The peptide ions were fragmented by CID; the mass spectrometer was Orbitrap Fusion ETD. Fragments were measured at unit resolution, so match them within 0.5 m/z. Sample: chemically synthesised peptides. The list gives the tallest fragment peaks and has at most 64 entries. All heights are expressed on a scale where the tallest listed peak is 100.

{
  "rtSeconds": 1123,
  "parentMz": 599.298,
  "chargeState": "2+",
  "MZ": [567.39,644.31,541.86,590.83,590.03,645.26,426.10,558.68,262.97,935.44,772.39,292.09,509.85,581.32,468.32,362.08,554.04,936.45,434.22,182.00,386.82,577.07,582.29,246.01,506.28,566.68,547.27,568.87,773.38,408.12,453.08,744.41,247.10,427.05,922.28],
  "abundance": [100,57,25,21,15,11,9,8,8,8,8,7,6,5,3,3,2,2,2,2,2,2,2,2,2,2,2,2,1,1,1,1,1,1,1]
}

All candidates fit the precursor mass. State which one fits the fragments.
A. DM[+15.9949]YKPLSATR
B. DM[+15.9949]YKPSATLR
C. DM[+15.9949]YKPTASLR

Result: A, DM[+15.9949]YKPLSATR. b and y ions matched to peaks: 12 for A, 10 for B and 10 for C.

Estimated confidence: almost certain, 99%
Assigned peaks: 644.31 is y6, 541.86 is y9^2, 590.03 is parent-18^2, 645.26 is y6 M+1, 426.10 is b3, 262.97 is b2, 935.44 is y8, 772.39 is y7, 468.32 is y8^2, 554.04 is b4, 936.45 is y8 M+1, 434.22 is y4, 773.38 is y7 M+1, 427.05 is b3 M+1